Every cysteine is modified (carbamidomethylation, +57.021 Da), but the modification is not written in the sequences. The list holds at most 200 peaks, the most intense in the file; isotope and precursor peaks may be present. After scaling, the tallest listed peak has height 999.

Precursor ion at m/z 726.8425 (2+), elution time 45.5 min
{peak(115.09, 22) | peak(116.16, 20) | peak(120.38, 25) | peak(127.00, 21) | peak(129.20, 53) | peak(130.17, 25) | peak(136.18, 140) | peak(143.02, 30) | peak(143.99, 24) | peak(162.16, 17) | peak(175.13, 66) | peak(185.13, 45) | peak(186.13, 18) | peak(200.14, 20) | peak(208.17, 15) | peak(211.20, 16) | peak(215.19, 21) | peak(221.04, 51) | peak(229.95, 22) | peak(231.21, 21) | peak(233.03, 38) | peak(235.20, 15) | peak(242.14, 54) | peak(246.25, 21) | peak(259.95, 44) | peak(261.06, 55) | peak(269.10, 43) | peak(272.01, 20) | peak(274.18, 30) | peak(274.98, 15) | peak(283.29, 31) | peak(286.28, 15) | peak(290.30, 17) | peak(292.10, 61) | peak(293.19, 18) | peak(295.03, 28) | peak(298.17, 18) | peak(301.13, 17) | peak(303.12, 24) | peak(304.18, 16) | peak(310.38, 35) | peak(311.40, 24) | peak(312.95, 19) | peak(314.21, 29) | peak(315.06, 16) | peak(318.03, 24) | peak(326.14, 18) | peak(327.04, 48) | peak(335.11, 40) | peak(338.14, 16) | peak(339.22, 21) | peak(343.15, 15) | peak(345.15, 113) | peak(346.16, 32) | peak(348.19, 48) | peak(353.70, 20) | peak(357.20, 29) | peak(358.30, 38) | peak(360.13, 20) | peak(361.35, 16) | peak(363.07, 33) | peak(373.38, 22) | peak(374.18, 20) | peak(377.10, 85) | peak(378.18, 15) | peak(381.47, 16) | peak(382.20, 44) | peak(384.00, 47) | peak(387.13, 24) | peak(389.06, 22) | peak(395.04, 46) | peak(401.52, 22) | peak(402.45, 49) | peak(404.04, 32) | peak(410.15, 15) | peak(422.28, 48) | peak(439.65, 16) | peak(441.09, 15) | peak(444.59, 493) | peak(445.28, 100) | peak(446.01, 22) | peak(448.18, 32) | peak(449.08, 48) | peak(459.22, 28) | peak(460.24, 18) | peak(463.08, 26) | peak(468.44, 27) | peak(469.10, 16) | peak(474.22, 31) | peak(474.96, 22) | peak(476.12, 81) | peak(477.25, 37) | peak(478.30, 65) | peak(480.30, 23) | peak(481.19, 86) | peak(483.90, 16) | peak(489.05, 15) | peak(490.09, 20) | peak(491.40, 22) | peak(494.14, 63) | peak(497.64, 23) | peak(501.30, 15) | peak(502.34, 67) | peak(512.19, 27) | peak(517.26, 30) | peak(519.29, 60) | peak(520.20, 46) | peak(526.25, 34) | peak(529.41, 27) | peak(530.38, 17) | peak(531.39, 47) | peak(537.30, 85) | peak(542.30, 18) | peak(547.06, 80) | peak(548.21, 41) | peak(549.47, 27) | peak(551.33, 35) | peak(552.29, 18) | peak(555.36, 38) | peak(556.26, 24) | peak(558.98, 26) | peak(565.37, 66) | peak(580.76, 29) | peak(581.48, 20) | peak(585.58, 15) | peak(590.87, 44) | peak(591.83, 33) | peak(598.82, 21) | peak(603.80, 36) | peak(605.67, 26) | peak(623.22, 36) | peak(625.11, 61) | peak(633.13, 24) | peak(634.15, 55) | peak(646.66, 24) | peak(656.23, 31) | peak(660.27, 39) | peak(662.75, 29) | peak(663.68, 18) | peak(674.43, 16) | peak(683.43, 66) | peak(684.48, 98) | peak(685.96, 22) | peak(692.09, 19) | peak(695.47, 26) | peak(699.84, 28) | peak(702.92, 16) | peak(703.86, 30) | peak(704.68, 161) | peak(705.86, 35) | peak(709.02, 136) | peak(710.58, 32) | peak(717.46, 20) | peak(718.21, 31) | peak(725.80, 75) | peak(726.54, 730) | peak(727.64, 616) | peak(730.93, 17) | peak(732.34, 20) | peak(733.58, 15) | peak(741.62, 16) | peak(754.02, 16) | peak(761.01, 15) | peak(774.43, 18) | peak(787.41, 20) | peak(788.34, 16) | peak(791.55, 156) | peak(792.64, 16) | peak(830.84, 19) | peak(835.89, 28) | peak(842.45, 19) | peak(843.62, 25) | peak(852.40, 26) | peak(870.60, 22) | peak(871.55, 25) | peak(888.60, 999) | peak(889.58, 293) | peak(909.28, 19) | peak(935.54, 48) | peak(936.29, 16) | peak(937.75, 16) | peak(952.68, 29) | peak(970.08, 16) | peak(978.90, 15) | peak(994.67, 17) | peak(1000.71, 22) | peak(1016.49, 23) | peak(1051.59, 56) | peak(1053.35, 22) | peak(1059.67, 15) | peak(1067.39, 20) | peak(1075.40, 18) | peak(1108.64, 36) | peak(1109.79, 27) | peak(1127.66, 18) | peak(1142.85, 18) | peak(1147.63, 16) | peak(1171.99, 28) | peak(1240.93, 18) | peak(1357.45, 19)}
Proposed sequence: AASDGYPPYNIER - very strong
Modified residues: none | Molecular formula: C64H93N17O22 | Monoisotopic mass: 1451.6681 Da | Precursor error: +1.6 ppm | Matched intensity: 27% | Bond coverage: 5 of 12 | From protein: Heat-shock protein Hsp20 (BK022_09830, A0A1S1P559) | Protein positions: 28-40 | Neutral mass: 1451.670 Da | Order not fixed by the main ion series: A1-D4, P8-Y9, N10-R13
Assignments: 888.60 -> y7, 444.59 -> y7^2, 889.58 -> y7 isotope, 791.55 -> y6, 136.18 -> imm. Y, 345.15 -> b4, 537.30 -> a6, 565.37 -> b6, 1051.59 -> y8, 531.39 -> y4, 1108.64 -> y9, 1109.79 -> y9 isotope, 871.55 -> y7-NH3, 870.60 -> y7-H2O, 792.64 -> y6 isotope

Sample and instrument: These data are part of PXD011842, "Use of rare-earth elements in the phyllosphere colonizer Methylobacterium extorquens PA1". Organism: Methylorubrum extorquens PA1. Experimental condition: strain: PA1; material: bacterial cells. The peptides come from proteins digested with trypsin. Measured on Orbitrap Fusion (HCD). Fragment masses are of low resolution, good to about 0.5 m/z.